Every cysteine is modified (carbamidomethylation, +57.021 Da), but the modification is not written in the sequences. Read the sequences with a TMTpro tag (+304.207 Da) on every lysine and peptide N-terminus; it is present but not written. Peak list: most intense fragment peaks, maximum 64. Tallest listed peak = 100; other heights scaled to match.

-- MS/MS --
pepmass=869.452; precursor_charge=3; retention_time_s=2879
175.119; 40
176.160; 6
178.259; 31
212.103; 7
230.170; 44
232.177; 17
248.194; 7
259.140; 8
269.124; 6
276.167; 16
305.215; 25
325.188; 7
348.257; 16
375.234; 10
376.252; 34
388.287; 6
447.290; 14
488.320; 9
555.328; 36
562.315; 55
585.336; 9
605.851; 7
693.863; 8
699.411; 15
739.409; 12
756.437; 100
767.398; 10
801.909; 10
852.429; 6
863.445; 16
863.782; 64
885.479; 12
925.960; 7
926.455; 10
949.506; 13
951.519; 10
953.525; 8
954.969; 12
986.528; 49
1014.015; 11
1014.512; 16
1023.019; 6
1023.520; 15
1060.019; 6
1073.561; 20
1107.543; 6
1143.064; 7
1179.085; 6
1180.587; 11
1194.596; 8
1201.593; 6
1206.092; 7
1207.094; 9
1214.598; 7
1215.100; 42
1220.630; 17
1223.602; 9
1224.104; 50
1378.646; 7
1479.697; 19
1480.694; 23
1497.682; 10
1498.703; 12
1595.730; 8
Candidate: unknown
Precursor neutral mass: 2605.334 Da

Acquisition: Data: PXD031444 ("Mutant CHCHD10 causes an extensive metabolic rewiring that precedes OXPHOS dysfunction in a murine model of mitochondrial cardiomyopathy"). Species: Mus musculus. Sample details: material: heart. Enzyme: trypsin. The spectra come from Orbitrap Fusion Lumos, and fragmentation was by HCD.